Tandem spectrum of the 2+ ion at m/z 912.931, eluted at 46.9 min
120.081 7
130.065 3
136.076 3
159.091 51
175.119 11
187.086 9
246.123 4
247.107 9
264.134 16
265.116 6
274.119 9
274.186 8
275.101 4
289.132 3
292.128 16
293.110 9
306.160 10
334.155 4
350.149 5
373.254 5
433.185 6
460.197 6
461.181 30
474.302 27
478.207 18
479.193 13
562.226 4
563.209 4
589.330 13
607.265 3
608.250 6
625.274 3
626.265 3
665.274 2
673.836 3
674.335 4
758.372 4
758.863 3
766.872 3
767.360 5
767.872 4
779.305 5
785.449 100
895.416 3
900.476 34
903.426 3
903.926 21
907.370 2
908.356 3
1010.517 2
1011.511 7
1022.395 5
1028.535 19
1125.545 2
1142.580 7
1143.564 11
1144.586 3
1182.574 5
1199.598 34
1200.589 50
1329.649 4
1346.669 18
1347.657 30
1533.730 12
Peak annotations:
120.081 imm. F
136.076 imm. Y
159.091 imm. W
175.119 y1
264.134 a2
274.119 b2-H2O
274.186 y2
275.101 b2-NH3
292.128 b2
306.160 internal WF-CO
334.155 internal WF
350.149 internal YW
373.254 y3
460.197 b3-H2O
461.181 b3-NH3
474.302 y4
478.207 b3
589.330 y5
607.265 b4-H2O
608.250 b4-NH3
625.274 b4
665.274 b5-NH3
674.335 y12²⁺
779.305 b6-H2O
785.449 y7
900.476 y8
903.926 precursor-H2O²⁺
907.370 b7-H2O
908.356 b7-NH3
1010.517 y9-H2O
1011.511 y9-NH3
1022.395 b8-H2O
1028.535 y9
1125.545 y10-H2O
1143.564 y10
1182.574 y11-H2O
1200.589 y11
1329.649 y12-H2O
1347.657 y12
1533.730 y13
Hits: {"QYWFGN(+0.98)QDPVDTVVR": "secure"}
Modifications: deamidation on N6 | Chemical formula: C83H117N21O26 | Calculated mass: 1823.8479 Da | Source protein: Zinc finger FYVE domain-containing protein 1 (ZFYVE1, Q9HBF4) | Order not fixed by the main ion series: Q1-Y2, P9-V10

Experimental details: Origin (species): Homo sapiens. enzyme=trypsin. Fragmentation was carried out by HCD.